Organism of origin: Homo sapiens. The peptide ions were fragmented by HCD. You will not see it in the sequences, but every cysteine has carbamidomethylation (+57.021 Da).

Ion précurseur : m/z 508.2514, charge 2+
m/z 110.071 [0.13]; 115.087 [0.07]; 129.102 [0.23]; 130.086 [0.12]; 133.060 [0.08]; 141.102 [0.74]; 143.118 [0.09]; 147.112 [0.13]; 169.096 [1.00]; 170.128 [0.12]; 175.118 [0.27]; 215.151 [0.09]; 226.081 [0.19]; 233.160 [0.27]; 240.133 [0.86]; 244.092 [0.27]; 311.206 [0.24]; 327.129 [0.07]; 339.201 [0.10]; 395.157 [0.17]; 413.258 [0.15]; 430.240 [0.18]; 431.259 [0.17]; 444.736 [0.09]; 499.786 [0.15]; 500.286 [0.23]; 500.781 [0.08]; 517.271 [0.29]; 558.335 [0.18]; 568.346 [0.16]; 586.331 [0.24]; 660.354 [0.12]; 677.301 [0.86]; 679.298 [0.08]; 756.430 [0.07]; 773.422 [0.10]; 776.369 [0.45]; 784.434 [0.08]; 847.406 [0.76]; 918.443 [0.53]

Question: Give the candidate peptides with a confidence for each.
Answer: PAAVCSPSAR
Reliability: 99%

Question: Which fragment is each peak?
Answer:
ion	m/z
y(1)	175.118
y(4)	430.240
y(5)	517.271
y(6)	677.301
y(7)	776.369
y(8)	847.406
y(9)	918.443
b(2)	169.096
b(3)	240.133
b(4)	339.201
a(2)	141.102
a(4)	311.206

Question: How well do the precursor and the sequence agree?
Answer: From the calculated m/z, 508.2531, an error of -3.4 ppm follows.

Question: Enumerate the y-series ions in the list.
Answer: y1, y4, y5, y6, y7, y8 and y9.

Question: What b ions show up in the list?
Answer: b2, b3 and b4.

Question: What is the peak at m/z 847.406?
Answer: The peak at m/z 847.406 is assigned to y(8), which represents the last 8 residues (AVCSPSAR), charge 1+.